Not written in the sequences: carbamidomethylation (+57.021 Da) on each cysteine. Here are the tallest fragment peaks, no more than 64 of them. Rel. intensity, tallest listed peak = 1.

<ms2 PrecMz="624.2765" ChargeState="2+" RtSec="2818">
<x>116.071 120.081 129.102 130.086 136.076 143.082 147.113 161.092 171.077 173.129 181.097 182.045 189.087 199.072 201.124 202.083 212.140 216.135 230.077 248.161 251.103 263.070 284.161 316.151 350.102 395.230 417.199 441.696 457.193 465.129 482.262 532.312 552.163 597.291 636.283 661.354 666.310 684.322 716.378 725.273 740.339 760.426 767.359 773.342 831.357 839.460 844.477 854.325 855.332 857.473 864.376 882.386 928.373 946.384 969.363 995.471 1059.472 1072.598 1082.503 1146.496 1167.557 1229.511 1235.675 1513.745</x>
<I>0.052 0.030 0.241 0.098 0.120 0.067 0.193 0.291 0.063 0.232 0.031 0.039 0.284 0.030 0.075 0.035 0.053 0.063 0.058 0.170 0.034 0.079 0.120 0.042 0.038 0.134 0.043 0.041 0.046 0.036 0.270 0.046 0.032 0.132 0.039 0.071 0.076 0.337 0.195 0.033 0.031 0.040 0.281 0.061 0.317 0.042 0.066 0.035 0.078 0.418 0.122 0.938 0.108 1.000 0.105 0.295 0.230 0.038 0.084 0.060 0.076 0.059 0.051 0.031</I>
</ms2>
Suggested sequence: TSIDM(ox)SDSFTK
How sure: 99%
Mods: oxidation on M5 | Formula: C51H82N12O22S | Monoisotopic mass: 1246.5387 Da | Cleavages seen: 10 of 10 | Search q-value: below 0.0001 | From protein: Uncharacterized protein (g.18179, A0A1B6FYU9)
Labelled peaks:
immonium F	120.081
y1-H2O+	129.102
y1-NH3+	130.086
y1+	147.113
a2+	161.092
b2-H2O+	171.077
internal SI-CO	173.129
b2+	189.087
internal SI	201.124
y2+	248.161
internal DM(ox)	263.070
b3-H2O+	284.161
internal SID	316.151
internal DM(ox)S	350.102
y3+	395.230
b4+	417.199
internal DM(ox)SD	465.129
y4+	482.262
y5+	597.291
y6-H2O+	666.310
y6+	684.322
y7-CH4SO+	767.359
y7+	831.357
y8-CH4SO+	882.386
y8-H2O+	928.373
y8+	946.384
y9-CH4SO+	995.471
y9+	1059.472
y10-CH4SO+	1082.503
y10+	1146.496

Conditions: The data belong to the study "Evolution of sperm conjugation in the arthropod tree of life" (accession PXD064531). Peptides were generated by digestion with trypsin. The experiment used Orbitrap Fusion Lumos as its mass spectrometer.